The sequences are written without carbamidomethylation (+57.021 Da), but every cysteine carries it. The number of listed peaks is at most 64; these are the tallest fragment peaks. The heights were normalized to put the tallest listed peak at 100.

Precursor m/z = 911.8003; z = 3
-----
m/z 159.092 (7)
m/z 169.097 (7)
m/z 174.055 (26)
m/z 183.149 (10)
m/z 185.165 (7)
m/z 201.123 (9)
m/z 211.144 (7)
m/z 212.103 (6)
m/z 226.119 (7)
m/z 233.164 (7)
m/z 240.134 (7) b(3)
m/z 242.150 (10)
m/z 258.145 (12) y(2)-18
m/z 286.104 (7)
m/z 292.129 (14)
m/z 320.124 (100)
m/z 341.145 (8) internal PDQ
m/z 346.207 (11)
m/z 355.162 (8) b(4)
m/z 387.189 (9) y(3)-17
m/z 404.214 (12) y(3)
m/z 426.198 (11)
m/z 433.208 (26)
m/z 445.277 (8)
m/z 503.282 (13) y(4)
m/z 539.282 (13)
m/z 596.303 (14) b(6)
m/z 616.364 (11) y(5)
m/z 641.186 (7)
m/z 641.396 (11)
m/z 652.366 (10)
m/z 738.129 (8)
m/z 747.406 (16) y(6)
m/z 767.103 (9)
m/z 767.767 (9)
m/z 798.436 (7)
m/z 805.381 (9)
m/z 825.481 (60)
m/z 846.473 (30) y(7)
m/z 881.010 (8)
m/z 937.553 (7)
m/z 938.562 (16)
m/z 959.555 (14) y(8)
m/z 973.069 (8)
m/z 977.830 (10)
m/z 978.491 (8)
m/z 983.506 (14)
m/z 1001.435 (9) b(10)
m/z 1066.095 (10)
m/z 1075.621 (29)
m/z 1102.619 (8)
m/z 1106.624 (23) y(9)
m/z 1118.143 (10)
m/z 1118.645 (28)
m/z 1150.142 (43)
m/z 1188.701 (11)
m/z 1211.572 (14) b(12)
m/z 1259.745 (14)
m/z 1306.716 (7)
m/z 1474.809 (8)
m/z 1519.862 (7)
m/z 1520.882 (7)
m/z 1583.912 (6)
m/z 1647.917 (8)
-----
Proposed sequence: AAPDQLTCSGPISESLFIVMLVQEK, secure
Elemental formula: C120H197N29O39S2
Calculated mass: 2732.3765 Da
Precursor error: +0.9 ppm
Intensity explained: 22%
Backbone bonds with an ion: 12 of 24
Order not shown by the fragments: A1-P3, Q5-L6, T7-G10, P11-I12, S13-L16, Q23-K25

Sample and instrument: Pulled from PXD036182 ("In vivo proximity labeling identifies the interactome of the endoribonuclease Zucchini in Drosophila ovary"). Biological source: Drosophila melanogaster. TurboID proximity labeling in Drosophila ovaries was used to map the proximal proteome of the piRNA biogenesis endoribonuclease Zucchini (Zuc). Biotinylated peptides from ovaries expressing Zuc-TurboID were compared with a control TurboID construct, here a nuclear export signal (NES) TurboID. Conditions of this sample: material: ovary; genotype: transgenic Zucchini-TurboID; treatment: bait: Zucchini-TurboID; extract: streptavidin-enriched biotinylated peptides. The peptides come from proteins digested with trypsin. The mass spectrometer used was Orbitrap Eclipse, with HCD as the fragmentation method.